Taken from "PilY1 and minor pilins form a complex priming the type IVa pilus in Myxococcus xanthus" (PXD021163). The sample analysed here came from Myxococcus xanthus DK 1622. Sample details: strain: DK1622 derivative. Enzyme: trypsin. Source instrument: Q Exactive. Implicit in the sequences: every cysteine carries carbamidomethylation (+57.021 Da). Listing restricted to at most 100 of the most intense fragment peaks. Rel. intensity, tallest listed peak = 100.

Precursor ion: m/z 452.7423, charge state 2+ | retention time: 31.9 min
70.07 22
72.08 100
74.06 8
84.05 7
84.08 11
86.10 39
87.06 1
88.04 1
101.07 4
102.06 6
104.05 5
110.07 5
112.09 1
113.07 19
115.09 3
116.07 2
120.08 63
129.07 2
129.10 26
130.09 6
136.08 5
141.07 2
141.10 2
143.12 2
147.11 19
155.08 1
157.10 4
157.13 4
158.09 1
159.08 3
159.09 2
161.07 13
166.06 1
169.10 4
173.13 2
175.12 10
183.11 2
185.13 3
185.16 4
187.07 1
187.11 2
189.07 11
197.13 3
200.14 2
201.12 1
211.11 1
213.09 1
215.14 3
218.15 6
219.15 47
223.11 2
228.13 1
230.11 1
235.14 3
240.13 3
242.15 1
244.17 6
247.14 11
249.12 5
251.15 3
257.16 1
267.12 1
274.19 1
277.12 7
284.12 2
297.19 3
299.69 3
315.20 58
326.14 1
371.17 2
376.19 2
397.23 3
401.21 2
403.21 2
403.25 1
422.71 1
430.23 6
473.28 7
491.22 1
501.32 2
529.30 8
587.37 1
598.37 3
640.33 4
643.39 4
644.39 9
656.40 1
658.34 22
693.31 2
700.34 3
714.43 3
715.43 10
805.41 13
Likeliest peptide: VFEVDPAK, confident
Mods: none
Theoretical neutral mass: 903.4702 Da
Error: -0.2 ppm
Bonds covered: 7 of 7
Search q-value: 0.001
Protein match: prolyl oligopeptidase (pep, Q1DAS8)
Position in protein: 297-304
Assigned peaks: 147.11 y1+, 218.15 y2+, 315.20 y3+, 430.23 y4+, 529.30 y5+, 658.34 y6+, 805.41 y7+, 403.21 y7++, 247.14 b2+, 376.19 b3+, 129.10 y1-H2O+, 130.09 y1-NH3+, 200.14 y2-H2O+, 201.12 y2-NH3+, 297.19 y3-H2O+, 640.33 y6-H2O+, 219.15 a2+, 141.10 int PA-CO, 169.10 int PA, 213.09 int DP, 249.12 int FE-CO, 277.12 int FE, 284.12 int DPA, 491.22 int FEVD, 70.07 Imm-P, 72.08 Imm-V, 84.05 Imm-E-H2O, 84.08 Imm-K-NH3, 88.04 Imm-D, 102.06 Imm-E, 120.08 Imm-F